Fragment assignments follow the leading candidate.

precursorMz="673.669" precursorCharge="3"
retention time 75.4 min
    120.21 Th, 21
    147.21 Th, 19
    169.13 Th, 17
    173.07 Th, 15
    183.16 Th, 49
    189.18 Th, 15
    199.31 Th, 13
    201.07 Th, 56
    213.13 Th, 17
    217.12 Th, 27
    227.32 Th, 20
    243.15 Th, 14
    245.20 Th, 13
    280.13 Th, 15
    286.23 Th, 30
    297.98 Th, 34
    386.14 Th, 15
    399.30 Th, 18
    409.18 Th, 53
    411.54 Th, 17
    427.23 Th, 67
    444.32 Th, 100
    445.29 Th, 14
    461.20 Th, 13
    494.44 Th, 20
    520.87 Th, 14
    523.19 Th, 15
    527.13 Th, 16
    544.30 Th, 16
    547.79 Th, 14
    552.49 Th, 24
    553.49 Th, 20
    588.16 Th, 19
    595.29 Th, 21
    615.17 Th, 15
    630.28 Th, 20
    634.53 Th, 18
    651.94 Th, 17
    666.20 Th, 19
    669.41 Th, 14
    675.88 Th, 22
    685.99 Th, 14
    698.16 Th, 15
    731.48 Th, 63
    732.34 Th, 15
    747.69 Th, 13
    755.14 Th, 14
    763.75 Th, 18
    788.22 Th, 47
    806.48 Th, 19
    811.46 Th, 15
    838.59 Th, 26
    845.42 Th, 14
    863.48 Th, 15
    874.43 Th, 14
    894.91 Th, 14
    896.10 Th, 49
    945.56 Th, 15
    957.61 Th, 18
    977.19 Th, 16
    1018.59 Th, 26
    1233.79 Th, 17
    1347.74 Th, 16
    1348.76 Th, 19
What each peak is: 120.21 immonium F | 147.21 y1 | 201.07 a2 | 427.23 b4-H2O or y4-NH3 | 444.32 y4 | 630.28 y6 | 788.22 y14^2+ | 838.59 y15^2+ | 863.48 b16-H2O^2+ | 896.10 y16^2+ | 945.56 y17^2+ | 957.61 y9 | 1233.79 y11 | 1348.76 y12
Suggested sequence: EVDTLLDEFAQKADPAEK
Confidence: 99%
Share of listed intensity explained: 33%
Bonds covered: 10 of 17
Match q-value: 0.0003
Precursor neutral mass: 2017.985 Da
Order taken from the database: E8-F9, A10-K12, A13-D14, P15-E17

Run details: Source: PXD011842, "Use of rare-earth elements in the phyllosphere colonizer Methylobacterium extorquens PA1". This sample is of Methylorubrum extorquens PA1 origin. Recorded for this sample: strain: PA1; material: bacterial cells. Proteolytic enzyme: trypsin. Spectra were recorded on Orbitrap Fusion using HCD fragmentation. Fragment m/z values are accurate only to about 0.5.